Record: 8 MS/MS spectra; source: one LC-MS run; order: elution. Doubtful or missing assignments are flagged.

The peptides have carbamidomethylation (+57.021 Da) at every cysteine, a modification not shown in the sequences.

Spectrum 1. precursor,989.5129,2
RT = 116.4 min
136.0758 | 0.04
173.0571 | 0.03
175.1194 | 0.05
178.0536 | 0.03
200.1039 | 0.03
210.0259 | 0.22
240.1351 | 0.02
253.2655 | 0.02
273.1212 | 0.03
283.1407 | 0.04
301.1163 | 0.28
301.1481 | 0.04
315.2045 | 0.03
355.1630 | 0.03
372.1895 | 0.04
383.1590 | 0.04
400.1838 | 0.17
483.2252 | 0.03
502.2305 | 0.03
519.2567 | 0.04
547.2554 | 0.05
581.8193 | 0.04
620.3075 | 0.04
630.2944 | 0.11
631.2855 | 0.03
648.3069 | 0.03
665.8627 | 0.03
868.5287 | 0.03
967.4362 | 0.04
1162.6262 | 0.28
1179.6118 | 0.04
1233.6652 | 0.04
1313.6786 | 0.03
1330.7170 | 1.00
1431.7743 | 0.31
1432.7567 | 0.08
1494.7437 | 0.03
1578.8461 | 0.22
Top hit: N(+0.98)GQVFTPAPNGTFLSGITR
Certainty: high
PTMs: deamidation on N1; Calculated mass: 1976.9956 Da; Bonds covered: 8 of 18
Fragment annotation:
136.0758 | 0.04 = none
173.0571 | 0.03 = b2
175.1194 | 0.05 = y1
178.0536 | 0.03 = none
200.1039 | 0.03 = none
210.0259 | 0.22 = none
240.1351 | 0.02 = none
253.2655 | 0.02 = none
273.1212 | 0.03 = a3
283.1407 | 0.04 = int APN
301.1163 | 0.28 = b3
301.1481 | 0.04 = none
315.2045 | 0.03 = none
355.1630 | 0.03 = none
372.1895 | 0.04 = a4
383.1590 | 0.04 = b4-NH3
400.1838 | 0.17 = b4
483.2252 | 0.03 = none
502.2305 | 0.03 = none
519.2567 | 0.04 = a5
547.2554 | 0.05 = b5
581.8193 | 0.04 = y11 2+
620.3075 | 0.04 = a6
630.2944 | 0.11 = b6-H2O
631.2855 | 0.03 = b6-NH3
648.3069 | 0.03 = b6
665.8627 | 0.03 = y13 2+
868.5287 | 0.03 = none
967.4362 | 0.04 = none
1162.6262 | 0.28 = y11
1179.6118 | 0.04 = none
1233.6652 | 0.04 = y12
1313.6786 | 0.03 = y13-NH3
1330.7170 | 1.00 = y13
1431.7743 | 0.31 = y14
1432.7567 | 0.08 = none
1494.7437 | 0.03 = none
1578.8461 | 0.22 = y15

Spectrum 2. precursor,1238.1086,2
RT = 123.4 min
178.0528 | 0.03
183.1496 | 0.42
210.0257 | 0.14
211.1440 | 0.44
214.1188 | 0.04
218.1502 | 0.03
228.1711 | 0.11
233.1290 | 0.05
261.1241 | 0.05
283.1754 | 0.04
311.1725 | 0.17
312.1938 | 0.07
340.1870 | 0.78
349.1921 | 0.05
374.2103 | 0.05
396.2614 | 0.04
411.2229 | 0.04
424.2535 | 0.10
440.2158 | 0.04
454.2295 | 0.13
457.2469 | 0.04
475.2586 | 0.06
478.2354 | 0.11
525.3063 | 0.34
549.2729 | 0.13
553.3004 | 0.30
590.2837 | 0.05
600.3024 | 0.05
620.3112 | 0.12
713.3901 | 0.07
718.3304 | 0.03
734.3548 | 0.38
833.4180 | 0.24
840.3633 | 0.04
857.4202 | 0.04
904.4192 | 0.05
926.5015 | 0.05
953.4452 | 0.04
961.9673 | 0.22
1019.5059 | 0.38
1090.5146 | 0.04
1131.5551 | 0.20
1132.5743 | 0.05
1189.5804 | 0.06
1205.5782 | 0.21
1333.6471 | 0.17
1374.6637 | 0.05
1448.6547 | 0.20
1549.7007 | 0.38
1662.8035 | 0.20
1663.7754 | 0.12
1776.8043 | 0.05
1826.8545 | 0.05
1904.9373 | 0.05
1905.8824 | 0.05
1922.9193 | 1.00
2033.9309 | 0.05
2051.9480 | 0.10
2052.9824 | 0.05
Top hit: GGVPIEPYLTDQWWVNAAEMAK
Certainty: very high
PTMs: none; Calculated mass: 2474.1940 Da; Bonds covered: 17 of 21; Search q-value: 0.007
Fragment annotation:
178.0528 | 0.03 = none
183.1496 | 0.42 = int PI-CO
210.0257 | 0.14 = none
211.1440 | 0.44 = int PI
214.1188 | 0.04 = b3
218.1502 | 0.03 = y2
228.1711 | 0.11 = none
233.1290 | 0.05 = int PY-CO
261.1241 | 0.05 = int PY
283.1754 | 0.04 = a4
311.1725 | 0.17 = b4
312.1938 | 0.07 = none
340.1870 | 0.78 = int PIE
349.1921 | 0.05 = y3
374.2103 | 0.05 = int PYL
396.2614 | 0.04 = a5
411.2229 | 0.04 = none
424.2535 | 0.10 = b5
440.2158 | 0.04 = none
454.2295 | 0.13 = none
457.2469 | 0.04 = none
475.2586 | 0.06 = int PYLT
478.2354 | 0.11 = y4
525.3063 | 0.34 = a6
549.2729 | 0.13 = y5
553.3004 | 0.30 = b6
590.2837 | 0.05 = int PYLTD
600.3024 | 0.05 = int PIEPY
620.3112 | 0.12 = y6
713.3901 | 0.07 = int PIEPYL
718.3304 | 0.03 = none
734.3548 | 0.38 = y7
833.4180 | 0.24 = y8
840.3633 | 0.04 = none
857.4202 | 0.04 = none
904.4192 | 0.05 = y15-H2O 2+
926.5015 | 0.05 = b9
953.4452 | 0.04 = y16-NH3 2+
961.9673 | 0.22 = y16 2+
1019.5059 | 0.38 = y9
1090.5146 | 0.04 = none
1131.5551 | 0.20 = y19 2+
1132.5743 | 0.05 = none
1189.5804 | 0.06 = none
1205.5782 | 0.21 = y10
1333.6471 | 0.17 = y11
1374.6637 | 0.05 = none
1448.6547 | 0.20 = y12
1549.7007 | 0.38 = y13
1662.8035 | 0.20 = y14
1663.7754 | 0.12 = none
1776.8043 | 0.05 = none
1826.8545 | 0.05 = none
1904.9373 | 0.05 = y16-H2O
1905.8824 | 0.05 = y16-NH3
1922.9193 | 1.00 = y16
2033.9309 | 0.05 = y17-H2O
2051.9480 | 0.10 = y17
2052.9824 | 0.05 = none

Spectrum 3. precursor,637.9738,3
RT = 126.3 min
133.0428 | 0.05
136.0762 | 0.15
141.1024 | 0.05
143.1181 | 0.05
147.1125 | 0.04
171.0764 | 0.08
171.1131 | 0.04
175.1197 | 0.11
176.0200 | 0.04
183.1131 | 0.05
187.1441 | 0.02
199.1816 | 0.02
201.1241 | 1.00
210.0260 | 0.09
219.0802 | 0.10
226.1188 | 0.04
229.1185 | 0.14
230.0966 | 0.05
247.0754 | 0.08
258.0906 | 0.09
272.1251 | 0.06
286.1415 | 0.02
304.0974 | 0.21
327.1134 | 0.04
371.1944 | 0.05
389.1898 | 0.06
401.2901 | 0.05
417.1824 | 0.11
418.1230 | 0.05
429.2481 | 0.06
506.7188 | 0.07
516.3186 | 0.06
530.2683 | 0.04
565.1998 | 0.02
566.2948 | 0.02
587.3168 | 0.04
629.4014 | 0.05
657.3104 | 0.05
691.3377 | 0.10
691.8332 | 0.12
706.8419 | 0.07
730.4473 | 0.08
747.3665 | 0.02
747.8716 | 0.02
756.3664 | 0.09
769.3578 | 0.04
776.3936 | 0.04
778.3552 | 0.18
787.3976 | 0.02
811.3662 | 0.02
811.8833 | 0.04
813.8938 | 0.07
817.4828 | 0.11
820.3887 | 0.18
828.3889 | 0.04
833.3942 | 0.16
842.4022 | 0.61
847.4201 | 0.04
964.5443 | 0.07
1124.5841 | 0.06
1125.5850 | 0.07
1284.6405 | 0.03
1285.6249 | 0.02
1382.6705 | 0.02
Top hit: DMGIIPCCFSTLDLLR selected as M+1
Certainty: high
PTMs: only the fixed ones; Calculated mass: 1909.9100 Da; Bonds covered: 12 of 15
Fragment annotation:
133.0428 | 0.05 = Imm-C(cam)
136.0762 | 0.15 = none
141.1024 | 0.05 = none
143.1181 | 0.05 = none
147.1125 | 0.04 = none
171.0764 | 0.08 = none
171.1131 | 0.04 = none
175.1197 | 0.11 = y1
176.0200 | 0.04 = none
183.1131 | 0.05 = none
187.1441 | 0.02 = none
199.1816 | 0.02 = none
201.1241 | 1.00 = none
210.0260 | 0.09 = none
219.0802 | 0.10 = a2
226.1188 | 0.04 = none
229.1185 | 0.14 = none
230.0966 | 0.05 = none
247.0754 | 0.08 = b2
258.0906 | 0.09 = none
272.1251 | 0.06 = none
286.1415 | 0.02 = none
304.0974 | 0.21 = b3
327.1134 | 0.04 = none
371.1944 | 0.05 = none
389.1898 | 0.06 = a4
401.2901 | 0.05 = y3
417.1824 | 0.11 = b4
418.1230 | 0.05 = int PCC
429.2481 | 0.06 = none
506.7188 | 0.07 = none
516.3186 | 0.06 = y4
530.2683 | 0.04 = b5
565.1998 | 0.02 = none
566.2948 | 0.02 = none
587.3168 | 0.04 = none
629.4014 | 0.05 = y5
657.3104 | 0.05 = none
691.3377 | 0.10 = y11 2+
691.8332 | 0.12 = y11 2+ iso1
706.8419 | 0.07 = none
730.4473 | 0.08 = y6
747.3665 | 0.02 = none
747.8716 | 0.02 = y12 2+
756.3664 | 0.09 = none
769.3578 | 0.04 = none
776.3936 | 0.04 = none
778.3552 | 0.18 = none
787.3976 | 0.02 = none
811.3662 | 0.02 = none
811.8833 | 0.04 = none
813.8938 | 0.07 = none
817.4828 | 0.11 = y7
820.3887 | 0.18 = none
828.3889 | 0.04 = none
833.3942 | 0.16 = none
842.4022 | 0.61 = none
847.4201 | 0.04 = none
964.5443 | 0.07 = y8
1124.5841 | 0.06 = y9
1125.5850 | 0.07 = y9 iso1
1284.6405 | 0.03 = none
1285.6249 | 0.02 = none
1382.6705 | 0.02 = none

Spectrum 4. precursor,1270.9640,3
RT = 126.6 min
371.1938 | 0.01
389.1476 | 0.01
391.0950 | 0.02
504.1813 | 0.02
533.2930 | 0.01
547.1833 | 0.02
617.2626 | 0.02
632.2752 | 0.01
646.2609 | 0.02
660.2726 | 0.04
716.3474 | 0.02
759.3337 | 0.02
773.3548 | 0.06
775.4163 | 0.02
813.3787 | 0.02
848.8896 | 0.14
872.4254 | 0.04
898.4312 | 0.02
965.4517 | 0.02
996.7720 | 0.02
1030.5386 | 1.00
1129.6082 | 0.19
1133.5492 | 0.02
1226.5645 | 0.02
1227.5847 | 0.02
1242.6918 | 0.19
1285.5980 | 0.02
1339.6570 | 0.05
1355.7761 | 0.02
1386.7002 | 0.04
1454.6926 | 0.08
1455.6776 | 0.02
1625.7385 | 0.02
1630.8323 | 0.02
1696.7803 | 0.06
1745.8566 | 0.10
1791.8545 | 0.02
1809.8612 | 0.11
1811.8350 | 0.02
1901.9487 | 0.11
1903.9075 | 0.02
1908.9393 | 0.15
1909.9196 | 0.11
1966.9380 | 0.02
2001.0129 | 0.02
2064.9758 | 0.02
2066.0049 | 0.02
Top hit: SVTSTAGEGGHELLDGNALVGVDCDILVPSALENMIR selected as M+1
Certainty: high
PTMs: only the fixed ones; Calculated mass: 3808.8612 Da; Bonds covered: 15 of 36; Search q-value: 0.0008
Fragment annotation:
371.1938 | 0.01 = int VGVD
389.1476 | 0.01 = int CDI
391.0950 | 0.02 = int DCD
504.1813 | 0.02 = int DCDI
533.2930 | 0.01 = y4
547.1833 | 0.02 = none
617.2626 | 0.02 = none
632.2752 | 0.01 = none
646.2609 | 0.02 = none
660.2726 | 0.04 = none
716.3474 | 0.02 = none
759.3337 | 0.02 = none
773.3548 | 0.06 = none
775.4163 | 0.02 = y6
813.3787 | 0.02 = b17 2+
848.8896 | 0.14 = b18 2+
872.4254 | 0.04 = none
898.4312 | 0.02 = none
965.4517 | 0.02 = none
996.7720 | 0.02 = none
1030.5386 | 1.00 = y9
1129.6082 | 0.19 = y10
1133.5492 | 0.02 = none
1226.5645 | 0.02 = b13
1227.5847 | 0.02 = none
1242.6918 | 0.19 = y11
1285.5980 | 0.02 = none
1339.6570 | 0.05 = b14
1355.7761 | 0.02 = y12
1386.7002 | 0.04 = none
1454.6926 | 0.08 = b15
1455.6776 | 0.02 = none
1625.7385 | 0.02 = b17
1630.8323 | 0.02 = y14
1696.7803 | 0.06 = b18
1745.8566 | 0.10 = y15
1791.8545 | 0.02 = b19-H2O
1809.8612 | 0.11 = b19
1811.8350 | 0.02 = none
1901.9487 | 0.11 = y17
1903.9075 | 0.02 = none
1908.9393 | 0.15 = b20
1909.9196 | 0.11 = none
1966.9380 | 0.02 = none
2001.0129 | 0.02 = y18
2064.9758 | 0.02 = none
2066.0049 | 0.02 = none

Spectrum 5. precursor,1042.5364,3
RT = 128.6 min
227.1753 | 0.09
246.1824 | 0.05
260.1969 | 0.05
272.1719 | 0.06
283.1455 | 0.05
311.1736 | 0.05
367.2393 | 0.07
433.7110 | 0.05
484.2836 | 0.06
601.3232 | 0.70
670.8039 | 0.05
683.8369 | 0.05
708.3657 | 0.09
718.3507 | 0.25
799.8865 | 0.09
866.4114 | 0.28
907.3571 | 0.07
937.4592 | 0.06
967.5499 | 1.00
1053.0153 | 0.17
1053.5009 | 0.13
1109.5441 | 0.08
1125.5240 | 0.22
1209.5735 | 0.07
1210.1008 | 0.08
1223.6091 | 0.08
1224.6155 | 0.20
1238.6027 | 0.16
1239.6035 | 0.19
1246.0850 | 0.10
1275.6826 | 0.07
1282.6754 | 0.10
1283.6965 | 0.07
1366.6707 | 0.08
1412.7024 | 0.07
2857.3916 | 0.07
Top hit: AMQIIHNEGMLQSYLLDTVPGLVPEDIK selected as M+1
Certainty: high
PTMs: none; Calculated mass: 3123.5984 Da; Bonds covered: 8 of 27; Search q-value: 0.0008
Fragment annotation:
227.1753 | 0.09 = int II
246.1824 | 0.05 = none
260.1969 | 0.05 = y2
272.1719 | 0.06 = none
283.1455 | 0.05 = none
311.1736 | 0.05 = none
367.2393 | 0.07 = none
433.7110 | 0.05 = none
484.2836 | 0.06 = y9 2+
601.3232 | 0.70 = y5
670.8039 | 0.05 = none
683.8369 | 0.05 = b12 2+
708.3657 | 0.09 = none
718.3507 | 0.25 = b13-H2O 2+
799.8865 | 0.09 = b14-H2O 2+
866.4114 | 0.28 = none
907.3571 | 0.07 = none
937.4592 | 0.06 = b8
967.5499 | 1.00 = y9
1053.0153 | 0.17 = none
1053.5009 | 0.13 = none
1109.5441 | 0.08 = none
1125.5240 | 0.22 = b10
1209.5735 | 0.07 = none
1210.1008 | 0.08 = none
1223.6091 | 0.08 = none
1224.6155 | 0.20 = none
1238.6027 | 0.16 = b11
1239.6035 | 0.19 = b11 iso1
1246.0850 | 0.10 = none
1275.6826 | 0.07 = none
1282.6754 | 0.10 = y12
1283.6965 | 0.07 = none
1366.6707 | 0.08 = b12
1412.7024 | 0.07 = none
2857.3916 | 0.07 = none

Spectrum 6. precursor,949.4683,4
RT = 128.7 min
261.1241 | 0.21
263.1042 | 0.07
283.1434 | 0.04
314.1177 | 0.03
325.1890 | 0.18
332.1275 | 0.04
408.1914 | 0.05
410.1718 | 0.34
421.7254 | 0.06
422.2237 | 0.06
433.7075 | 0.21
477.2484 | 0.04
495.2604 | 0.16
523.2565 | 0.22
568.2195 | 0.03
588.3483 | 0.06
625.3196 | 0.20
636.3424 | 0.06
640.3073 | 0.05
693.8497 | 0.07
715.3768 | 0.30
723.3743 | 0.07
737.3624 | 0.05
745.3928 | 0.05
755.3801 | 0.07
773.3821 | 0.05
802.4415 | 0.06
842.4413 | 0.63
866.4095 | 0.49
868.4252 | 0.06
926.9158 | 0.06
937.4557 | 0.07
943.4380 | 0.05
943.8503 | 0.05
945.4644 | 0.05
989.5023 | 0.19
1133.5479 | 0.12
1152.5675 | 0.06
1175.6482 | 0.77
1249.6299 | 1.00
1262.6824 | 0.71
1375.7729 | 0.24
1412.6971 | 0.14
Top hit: EAMLQTVLGGYGTIGNDFPINSTYPYFPAEIEQR selected as M+3
Certainty: low
Fragment annotation:
261.1241 | 0.21 = none
263.1042 | 0.07 = none
283.1434 | 0.04 = none
314.1177 | 0.03 = b3-H2O
325.1890 | 0.18 = int PIN
332.1275 | 0.04 = b3
408.1914 | 0.05 = int PYF
410.1718 | 0.34 = none
421.7254 | 0.06 = y7 2+
422.2237 | 0.06 = y7 2+ iso1
433.7075 | 0.21 = none
477.2484 | 0.04 = none
495.2604 | 0.16 = y8 2+
523.2565 | 0.22 = none
568.2195 | 0.03 = none
588.3483 | 0.06 = none
625.3196 | 0.20 = y10 2+
636.3424 | 0.06 = none
640.3073 | 0.05 = none
693.8497 | 0.07 = none
715.3768 | 0.30 = none
723.3743 | 0.07 = none
737.3624 | 0.05 = none
745.3928 | 0.05 = y6
755.3801 | 0.07 = b7-H2O
773.3821 | 0.05 = b7
802.4415 | 0.06 = none
842.4413 | 0.63 = y7
866.4095 | 0.49 = none
868.4252 | 0.06 = none
926.9158 | 0.06 = none
937.4557 | 0.07 = none
943.4380 | 0.05 = none
943.8503 | 0.05 = none
945.4644 | 0.05 = none
989.5023 | 0.19 = y8
1133.5479 | 0.12 = none
1152.5675 | 0.06 = y9
1175.6482 | 0.77 = none
1249.6299 | 1.00 = y10
1262.6824 | 0.71 = none
1375.7729 | 0.24 = none
1412.6971 | 0.14 = y11

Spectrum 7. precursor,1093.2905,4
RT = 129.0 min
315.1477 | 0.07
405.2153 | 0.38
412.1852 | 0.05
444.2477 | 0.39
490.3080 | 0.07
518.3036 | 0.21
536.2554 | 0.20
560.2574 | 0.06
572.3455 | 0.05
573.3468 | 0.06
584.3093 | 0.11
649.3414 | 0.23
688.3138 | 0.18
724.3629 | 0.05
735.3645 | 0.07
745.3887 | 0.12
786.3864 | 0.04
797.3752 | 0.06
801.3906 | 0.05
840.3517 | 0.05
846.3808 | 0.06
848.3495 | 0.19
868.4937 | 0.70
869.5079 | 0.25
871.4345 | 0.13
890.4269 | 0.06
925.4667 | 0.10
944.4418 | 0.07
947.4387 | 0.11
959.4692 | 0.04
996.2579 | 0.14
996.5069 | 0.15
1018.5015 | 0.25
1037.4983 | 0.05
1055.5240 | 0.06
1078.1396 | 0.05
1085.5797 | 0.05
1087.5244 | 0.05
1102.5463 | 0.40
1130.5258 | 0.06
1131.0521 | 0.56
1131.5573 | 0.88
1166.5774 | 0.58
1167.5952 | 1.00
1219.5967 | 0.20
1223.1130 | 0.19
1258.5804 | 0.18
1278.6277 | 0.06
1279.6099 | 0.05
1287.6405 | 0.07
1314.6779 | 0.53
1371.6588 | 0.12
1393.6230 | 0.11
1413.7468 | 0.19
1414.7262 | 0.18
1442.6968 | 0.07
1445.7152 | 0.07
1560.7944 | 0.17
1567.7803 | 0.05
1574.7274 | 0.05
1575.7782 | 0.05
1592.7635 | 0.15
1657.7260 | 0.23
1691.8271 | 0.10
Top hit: YQLIMPDSIASPEFW(+15.99)QIAGPAGEGTMFVFPSDPQAKPEAK selected as M+3
Certainty: low
Next best: YQLIMPDSIASP(+15.99)EFWQIAGPAGEGTMFVFPSDPQAKPEAK selected as M+3 (very low); YQLIM(+15.99)PDSIASPEFWQIAGPAGEGTMFVFPSDPQAKPEAK selected as M+3 (very low); YQLIMP(+15.99)DSIASPEFWQIAGPAGEGTMFVFPSDPQAKPEAK selected as M+3 (very low)
The peaks do not settle the modification site.
Fragment annotation (first sequence):
315.1477 | 0.07 = none
405.2153 | 0.38 = b3
412.1852 | 0.05 = int DPQA
444.2477 | 0.39 = y4
490.3080 | 0.07 = a4
518.3036 | 0.21 = b4
536.2554 | 0.20 = none
560.2574 | 0.06 = none
572.3455 | 0.05 = y5
573.3468 | 0.06 = y5 iso1
584.3093 | 0.11 = y11 2+
649.3414 | 0.23 = b5
688.3138 | 0.18 = none
724.3629 | 0.05 = none
735.3645 | 0.07 = y21 3+
745.3887 | 0.12 = none
786.3864 | 0.04 = none
797.3752 | 0.06 = none
801.3906 | 0.05 = none
840.3517 | 0.05 = none
846.3808 | 0.06 = none
848.3495 | 0.19 = none
868.4937 | 0.70 = y8
869.5079 | 0.25 = none
871.4345 | 0.13 = none
890.4269 | 0.06 = none
925.4667 | 0.10 = y17 2+
944.4418 | 0.07 = none
947.4387 | 0.11 = none
959.4692 | 0.04 = none
996.2579 | 0.14 = none
996.5069 | 0.15 = none
1018.5015 | 0.25 = y19 2+
1037.4983 | 0.05 = none
1055.5240 | 0.06 = none
1078.1396 | 0.05 = none
1085.5797 | 0.05 = none
1087.5244 | 0.05 = none
1102.5463 | 0.40 = y21 2+
1130.5258 | 0.06 = none
1131.0521 | 0.56 = y22 2+
1131.5573 | 0.88 = y22 2+ iso1
1166.5774 | 0.58 = y23 2+
1167.5952 | 1.00 = y11
1219.5967 | 0.20 = b11
1223.1130 | 0.19 = y24 2+
1258.5804 | 0.18 = none
1278.6277 | 0.06 = y25-NH3 2+
1279.6099 | 0.05 = none
1287.6405 | 0.07 = none
1314.6779 | 0.53 = y12
1371.6588 | 0.12 = none
1393.6230 | 0.11 = none
1413.7468 | 0.19 = y13
1414.7262 | 0.18 = none
1442.6968 | 0.07 = none
1445.7152 | 0.07 = b13
1560.7944 | 0.17 = y14
1567.7803 | 0.05 = none
1574.7274 | 0.05 = none
1575.7782 | 0.05 = none
1592.7635 | 0.15 = b14
1657.7260 | 0.23 = none
1691.8271 | 0.10 = y15

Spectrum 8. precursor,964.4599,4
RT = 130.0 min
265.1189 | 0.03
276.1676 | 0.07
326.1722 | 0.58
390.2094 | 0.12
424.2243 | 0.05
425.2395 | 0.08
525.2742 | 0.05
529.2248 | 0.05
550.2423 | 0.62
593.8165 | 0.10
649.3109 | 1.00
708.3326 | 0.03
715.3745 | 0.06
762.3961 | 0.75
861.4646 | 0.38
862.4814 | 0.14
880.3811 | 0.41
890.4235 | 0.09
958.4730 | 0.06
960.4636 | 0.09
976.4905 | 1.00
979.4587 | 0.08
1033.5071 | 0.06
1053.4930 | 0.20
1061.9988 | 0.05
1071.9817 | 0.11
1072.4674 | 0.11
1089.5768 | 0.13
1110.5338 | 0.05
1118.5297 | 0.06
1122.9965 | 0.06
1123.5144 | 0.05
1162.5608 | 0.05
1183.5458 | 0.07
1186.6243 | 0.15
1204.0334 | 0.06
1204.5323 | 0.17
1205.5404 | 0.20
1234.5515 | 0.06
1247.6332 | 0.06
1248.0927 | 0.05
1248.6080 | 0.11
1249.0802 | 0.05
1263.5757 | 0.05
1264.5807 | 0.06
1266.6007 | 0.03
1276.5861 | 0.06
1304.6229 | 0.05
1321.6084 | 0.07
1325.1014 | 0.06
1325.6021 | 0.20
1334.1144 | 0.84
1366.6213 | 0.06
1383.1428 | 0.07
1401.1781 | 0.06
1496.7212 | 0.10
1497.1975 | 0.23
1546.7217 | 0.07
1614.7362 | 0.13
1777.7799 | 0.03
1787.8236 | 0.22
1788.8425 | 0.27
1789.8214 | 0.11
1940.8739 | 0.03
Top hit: FLYTPMHYPGNYGFVPHTLSGDGDPIDVLVCNTR selected as M+2
Certainty: very high
PTMs: only the fixed ones; Calculated mass: 3851.8076 Da; Bonds covered: 19 of 33; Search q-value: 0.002
Fragment annotation:
265.1189 | 0.03 = int YT
276.1676 | 0.07 = y2
326.1722 | 0.58 = int DPI
390.2094 | 0.12 = y3
424.2243 | 0.05 = b3
425.2395 | 0.08 = int PIDV
525.2742 | 0.05 = b4
529.2248 | 0.05 = int PMHY
550.2423 | 0.62 = y4
593.8165 | 0.10 = y10 2+
649.3109 | 1.00 = y5
708.3326 | 0.03 = b18 3+
715.3745 | 0.06 = none
762.3961 | 0.75 = y6
861.4646 | 0.38 = y7
862.4814 | 0.14 = none
880.3811 | 0.41 = none
890.4235 | 0.09 = b7
958.4730 | 0.06 = y8-H2O
960.4636 | 0.09 = none
976.4905 | 1.00 = y8
979.4587 | 0.08 = none
1033.5071 | 0.06 = y19 2+
1053.4930 | 0.20 = b8
1061.9988 | 0.05 = b18 2+
1071.9817 | 0.11 = none
1072.4674 | 0.11 = none
1089.5768 | 0.13 = y9
1110.5338 | 0.05 = none
1118.5297 | 0.06 = b19 2+
1122.9965 | 0.06 = none
1123.5144 | 0.05 = none
1162.5608 | 0.05 = none
1183.5458 | 0.07 = none
1186.6243 | 0.15 = y10
1204.0334 | 0.06 = none
1204.5323 | 0.17 = none
1205.5404 | 0.20 = none
1234.5515 | 0.06 = none
1247.6332 | 0.06 = none
1248.0927 | 0.05 = b22 2+
1248.6080 | 0.11 = none
1249.0802 | 0.05 = none
1263.5757 | 0.05 = none
1264.5807 | 0.06 = none
1266.6007 | 0.03 = y23 2+
1276.5861 | 0.06 = b23 2+
1304.6229 | 0.05 = none
1321.6084 | 0.07 = b11
1325.1014 | 0.06 = b24-H2O 2+
1325.6021 | 0.20 = b24-NH3 2+
1334.1144 | 0.84 = b24 2+
1366.6213 | 0.06 = none
1383.1428 | 0.07 = none
1401.1781 | 0.06 = none
1496.7212 | 0.10 = none
1497.1975 | 0.23 = none
1546.7217 | 0.07 = none
1614.7362 | 0.13 = none
1777.7799 | 0.03 = none
1787.8236 | 0.22 = b15
1788.8425 | 0.27 = none
1789.8214 | 0.11 = none
1940.8739 | 0.03 = none

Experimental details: The enzyme used for digestion was trypsin. These spectra were measured on Q Exactive.